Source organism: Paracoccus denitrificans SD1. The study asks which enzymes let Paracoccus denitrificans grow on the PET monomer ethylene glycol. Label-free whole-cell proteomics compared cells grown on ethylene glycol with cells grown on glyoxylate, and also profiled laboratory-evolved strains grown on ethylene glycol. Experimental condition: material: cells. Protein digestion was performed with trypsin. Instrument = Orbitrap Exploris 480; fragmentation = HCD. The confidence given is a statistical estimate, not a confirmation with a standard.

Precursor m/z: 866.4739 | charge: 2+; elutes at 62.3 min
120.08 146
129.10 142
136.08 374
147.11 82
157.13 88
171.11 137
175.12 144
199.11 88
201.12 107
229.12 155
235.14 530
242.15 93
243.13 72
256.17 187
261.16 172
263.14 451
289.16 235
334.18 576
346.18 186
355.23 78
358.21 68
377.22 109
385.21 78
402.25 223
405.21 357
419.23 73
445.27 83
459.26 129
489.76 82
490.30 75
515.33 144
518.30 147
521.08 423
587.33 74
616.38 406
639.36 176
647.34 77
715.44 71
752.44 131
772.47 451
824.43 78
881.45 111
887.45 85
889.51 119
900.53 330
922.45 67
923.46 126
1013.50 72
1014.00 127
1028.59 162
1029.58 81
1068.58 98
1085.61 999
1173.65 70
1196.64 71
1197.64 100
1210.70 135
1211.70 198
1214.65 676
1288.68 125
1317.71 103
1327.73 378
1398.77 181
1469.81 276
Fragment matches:
  136.08 immonium Y
  171.11 internal VA
  175.12 y1
  201.12 internal VT
  235.14 a2
  242.15 internal VAA
  243.13 internal LE
  256.17 internal AAL
  263.14 b2
  289.16 y2
  334.18 b3
  355.23 internal VAAL
  377.22 a4
  385.21 internal AALE
  402.25 y3
  405.21 b4
  490.30 a5
  515.33 y4
  518.30 b5
  616.38 y5
  647.34 b6
  715.44 y6
  772.47 y7
  900.53 y8
  1028.59 y9
  1068.58 y10-NH3
  1085.61 y10
  1196.64 y11-H2O
  1197.64 y11-NH3
  1214.65 y11
  1327.73 y12
  1398.77 y13
  1469.81 y14
Candidate: YVAALEGQQGVTLLNR
Estimated confidence: 0.99
Calculated monoisotopic mass: 1730.9315 Da; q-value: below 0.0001; Source protein: Transcriptional regulator, LysR family (Pden_4311, A1BA31); Residues: 36-51; Precursor neutral mass: 1730.933 Da